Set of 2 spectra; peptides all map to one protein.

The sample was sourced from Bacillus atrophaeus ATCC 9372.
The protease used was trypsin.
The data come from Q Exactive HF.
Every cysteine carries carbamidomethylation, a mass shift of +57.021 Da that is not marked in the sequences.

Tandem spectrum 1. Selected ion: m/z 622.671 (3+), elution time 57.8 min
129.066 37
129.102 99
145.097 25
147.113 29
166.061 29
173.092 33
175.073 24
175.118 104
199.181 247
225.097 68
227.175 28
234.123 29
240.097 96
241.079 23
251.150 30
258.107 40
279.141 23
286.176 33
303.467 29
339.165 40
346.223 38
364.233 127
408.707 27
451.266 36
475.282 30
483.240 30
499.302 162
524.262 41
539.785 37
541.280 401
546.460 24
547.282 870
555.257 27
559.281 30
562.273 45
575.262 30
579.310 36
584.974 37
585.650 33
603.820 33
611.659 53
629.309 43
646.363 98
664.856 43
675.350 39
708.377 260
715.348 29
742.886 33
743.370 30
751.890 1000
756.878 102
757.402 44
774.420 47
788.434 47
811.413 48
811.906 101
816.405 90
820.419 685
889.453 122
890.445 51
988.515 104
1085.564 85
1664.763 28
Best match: LIHSSSRPAELIQQMR (99%)
Identified fragments: 175.118 y1 | 199.181 a2 | 225.097 internal HS | 227.175 b2 | 251.150 internal IH | 346.223 b3-18 | 364.233 b3 | 451.266 b4 | 539.785 b10^2+ | 547.282 y14^3+ | 562.273 y4 | 584.974 y15^3+ | 664.856 y11^2+ | 675.350 y5 | 708.377 y12^2+ | 742.886 y13-18^2+ | 743.370 y13-17^2+ | 751.890 y13^2+ | 788.434 y6 | 811.413 y14-18^2+ | 811.906 y14-17^2+ | 820.419 y14^2+ | 988.515 y8 | 1085.564 y9

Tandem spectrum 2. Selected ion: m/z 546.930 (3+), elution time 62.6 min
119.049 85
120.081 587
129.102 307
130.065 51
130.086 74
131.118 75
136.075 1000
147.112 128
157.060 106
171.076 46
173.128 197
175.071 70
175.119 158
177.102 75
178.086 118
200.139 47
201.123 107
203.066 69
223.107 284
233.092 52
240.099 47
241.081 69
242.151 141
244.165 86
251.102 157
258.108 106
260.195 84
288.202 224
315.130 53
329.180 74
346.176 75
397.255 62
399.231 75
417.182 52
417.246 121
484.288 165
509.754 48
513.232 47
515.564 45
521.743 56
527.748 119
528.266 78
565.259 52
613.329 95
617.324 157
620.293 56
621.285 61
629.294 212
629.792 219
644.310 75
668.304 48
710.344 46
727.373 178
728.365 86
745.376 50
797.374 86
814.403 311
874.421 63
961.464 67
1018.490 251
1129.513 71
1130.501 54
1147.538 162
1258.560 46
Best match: YSIQEGFSNESHLK (99%)
Identified fragments: 120.081 imm(F) | 129.102 y1-18 | 130.086 y1-17 | 136.075 imm(Y) | 147.112 y1 | 173.128 internal SI-28 | 201.123 internal SI | 223.107 a2 | 233.092 b2-18 | 240.099 internal QE-18 | 242.151 internal IQ | 251.102 b2 | 258.108 internal QE | 260.195 y2 | 315.130 internal QEG | 329.180 internal SIQ | 346.176 b3-18 | 397.255 y3 | 484.288 y4 | 509.754 y9^2+ | 565.259 y10-18^2+ | 613.329 y5 | 621.285 b5 | 629.294 y11-18^2+ | 629.792 y11-17^2+ | 710.344 y6-17 | 727.373 y6 | 797.374 y7-17 | 814.403 y7 | 961.464 y8 | 1018.490 y9 | 1129.513 y10-18 | 1130.501 y10-17 | 1147.538 y10 | 1258.560 y11-17

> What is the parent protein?
Cytokinin riboside 5'-monophosphate phosphoribohydrolase (BATR1942_15220, A0ABM5M1N2).

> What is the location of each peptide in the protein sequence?
YSIQEGFSNESHLK (148-161), LIHSSSRPAELIQQMR (162-177).

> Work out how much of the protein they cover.
16% of the protein: 30 of 191 residues.